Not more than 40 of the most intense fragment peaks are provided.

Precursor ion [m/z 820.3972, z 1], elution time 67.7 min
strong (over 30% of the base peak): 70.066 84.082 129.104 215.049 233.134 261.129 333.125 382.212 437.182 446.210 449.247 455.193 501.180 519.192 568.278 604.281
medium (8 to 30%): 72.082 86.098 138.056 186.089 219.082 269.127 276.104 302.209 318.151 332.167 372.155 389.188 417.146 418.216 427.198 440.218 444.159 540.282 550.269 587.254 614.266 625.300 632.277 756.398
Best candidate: GEGGAM(+15.99)LGL (fairly high)
Mods: oxidation on M6
Chemical formula: C33H57N9O13S
Calculated mass: 819.3797 Da
Error: +12.5 ppm
Explained intensity: 37%
Bond coverage: 3 of 8
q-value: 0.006
Protein match: 26S proteasome non-ATPase regulatory subunit 4 (PSMD4, P55036)
Protein positions: 191-199
Organism: Homo sapiens
Observed mass: 819.390 Da
Order not fixed by the main ion series: G1-A5, G8-L9
Peak assignments: 302.209 (y3); 449.247 (y4); 372.155 (b5); 519.192 (b6); 632.277 (b7); 455.193 (b6-CH4SO); 501.180 (b6-H2O); 568.278 (b7-CH4SO); 614.266 (b7-H2O); 625.300 (b8-CH4SO); 604.281 (a7); 756.398 (precursor-CH4SO); 86.098 (immonium L/I)

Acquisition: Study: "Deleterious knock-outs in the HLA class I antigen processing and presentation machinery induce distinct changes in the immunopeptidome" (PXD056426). The analysed material came from Homo sapiens. Sample details: strain: HAP1; material: cultured cells; extract: HLA class I immunopeptides (W6/32 immunoprecipitation). Digestion enzyme: none used. Mass spectrometer Q Exactive HF, fragmentation HCD.